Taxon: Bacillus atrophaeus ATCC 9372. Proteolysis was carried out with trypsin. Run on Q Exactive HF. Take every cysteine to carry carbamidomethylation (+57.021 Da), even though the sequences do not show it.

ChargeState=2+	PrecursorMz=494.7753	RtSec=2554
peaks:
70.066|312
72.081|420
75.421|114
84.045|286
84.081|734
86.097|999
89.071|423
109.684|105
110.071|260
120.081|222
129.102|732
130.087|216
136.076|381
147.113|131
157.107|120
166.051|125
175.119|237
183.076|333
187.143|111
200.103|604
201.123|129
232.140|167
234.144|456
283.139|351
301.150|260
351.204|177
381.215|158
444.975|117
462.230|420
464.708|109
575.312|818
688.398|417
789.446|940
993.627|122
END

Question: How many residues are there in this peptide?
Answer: It contains 9 residues.

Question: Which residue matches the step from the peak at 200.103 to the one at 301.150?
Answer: The gap equals 101.047 and corresponds to threonine (T), which has a residue mass of 101.048.

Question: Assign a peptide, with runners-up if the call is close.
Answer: AQTILTEGR
Match probability: 0.99

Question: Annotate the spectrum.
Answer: 84.05: Imm-E-H2O, 86.10: Imm-L/I, 157.11: y1-H2O, 175.12: y1, 183.08: b2-NH3, 200.10: b2, 232.14: y2, 283.14: b3-H2O, 301.15: b3, 462.23: y4, 575.31: y5, 688.40: y6, 789.45: y7

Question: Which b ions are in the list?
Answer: b2 and b3.

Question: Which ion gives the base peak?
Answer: m/z: 86.097 | Ion: Imm-L/I | Description: the immonium ion of leucine or isoleucine